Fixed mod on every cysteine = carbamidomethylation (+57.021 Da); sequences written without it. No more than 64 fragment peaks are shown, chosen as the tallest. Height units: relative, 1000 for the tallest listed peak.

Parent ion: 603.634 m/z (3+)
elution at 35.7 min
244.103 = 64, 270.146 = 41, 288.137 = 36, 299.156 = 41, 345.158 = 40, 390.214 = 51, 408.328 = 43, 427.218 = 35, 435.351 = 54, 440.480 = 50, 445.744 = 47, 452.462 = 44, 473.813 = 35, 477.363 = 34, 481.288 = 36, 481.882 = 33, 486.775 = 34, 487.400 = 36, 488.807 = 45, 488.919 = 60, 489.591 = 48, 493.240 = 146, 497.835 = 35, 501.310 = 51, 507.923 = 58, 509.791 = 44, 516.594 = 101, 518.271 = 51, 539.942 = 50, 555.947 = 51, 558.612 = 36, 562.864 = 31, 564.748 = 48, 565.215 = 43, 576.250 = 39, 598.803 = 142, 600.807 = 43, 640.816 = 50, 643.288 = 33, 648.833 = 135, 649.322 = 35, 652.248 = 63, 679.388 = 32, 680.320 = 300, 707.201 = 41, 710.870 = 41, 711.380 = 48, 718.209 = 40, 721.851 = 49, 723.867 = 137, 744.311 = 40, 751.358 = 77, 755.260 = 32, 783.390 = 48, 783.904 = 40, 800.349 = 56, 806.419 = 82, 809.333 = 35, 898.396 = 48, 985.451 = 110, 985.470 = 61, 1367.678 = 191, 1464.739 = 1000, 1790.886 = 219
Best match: GWTPATPIPHAPNYMR
Certainty: very likely
Not ruled out: n/a
Intensity explained: 48% | Bonds covered: 7 of 15 | Taxon: Caulobacter vibrioides | Neutral mass: 1807.880 Da | Order not shown by the fragments: G1-W2, T6-I8, P9-H10, P12-R16
Ions assigned:
1464.739  y13+
680.320  y5+
1367.678  y12+
493.240  y8++
723.867  y13-H2O++
648.833  y11++
806.419  b8-H2O+
751.358  y6+
985.470  y8+
488.919  y13+++
783.390  y14++
270.146  internal-TPA
345.158  b3+
288.137  internal-WT

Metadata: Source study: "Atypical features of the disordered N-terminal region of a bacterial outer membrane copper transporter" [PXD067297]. The sample was obtained from Caulobacter vibrioides NA1000. Experimental condition: strain: NA1000; medium: PYE. The enzyme used for digestion was trypsin. Acquisition was done on timsTOF Pro.